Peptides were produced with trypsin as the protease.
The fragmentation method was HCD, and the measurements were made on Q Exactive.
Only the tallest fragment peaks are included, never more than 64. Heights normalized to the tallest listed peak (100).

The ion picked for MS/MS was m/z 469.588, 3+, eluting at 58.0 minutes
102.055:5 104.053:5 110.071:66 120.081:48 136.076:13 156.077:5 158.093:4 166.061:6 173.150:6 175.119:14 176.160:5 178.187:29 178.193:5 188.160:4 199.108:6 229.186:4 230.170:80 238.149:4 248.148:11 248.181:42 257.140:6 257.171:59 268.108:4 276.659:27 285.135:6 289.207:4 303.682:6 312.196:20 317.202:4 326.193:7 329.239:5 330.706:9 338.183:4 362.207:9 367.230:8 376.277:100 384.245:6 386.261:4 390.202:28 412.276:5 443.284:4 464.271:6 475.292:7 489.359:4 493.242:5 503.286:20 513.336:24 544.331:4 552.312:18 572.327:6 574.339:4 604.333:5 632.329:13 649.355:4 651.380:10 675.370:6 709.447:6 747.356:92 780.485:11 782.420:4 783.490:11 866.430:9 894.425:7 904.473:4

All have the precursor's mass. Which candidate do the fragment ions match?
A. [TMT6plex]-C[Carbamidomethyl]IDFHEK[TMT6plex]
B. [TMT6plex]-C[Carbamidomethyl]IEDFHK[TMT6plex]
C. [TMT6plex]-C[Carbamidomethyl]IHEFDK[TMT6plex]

Pick B, [TMT6plex]-C[Carbamidomethyl]IEDFHK[TMT6plex].

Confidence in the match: 99%
Annotated peaks: 376.277 [y1] | 513.336 [y2] | 257.171 [y2^2+] | 330.706 [y3^2+] | 904.473 [y5] | 390.202 [b1] | 503.286 [b2] | 632.329 [b3] | 747.356 [b4] | 894.425 [b5] | 362.207 [a1] | 475.292 [a2] | 604.333 [a3] | 866.430 [a5] | 257.140 [int FH-28] | 285.135 [int FH] | 102.055 [imm. E] | 110.071 [imm. H] | 120.081 [imm. F] | 230.170 [tag ion]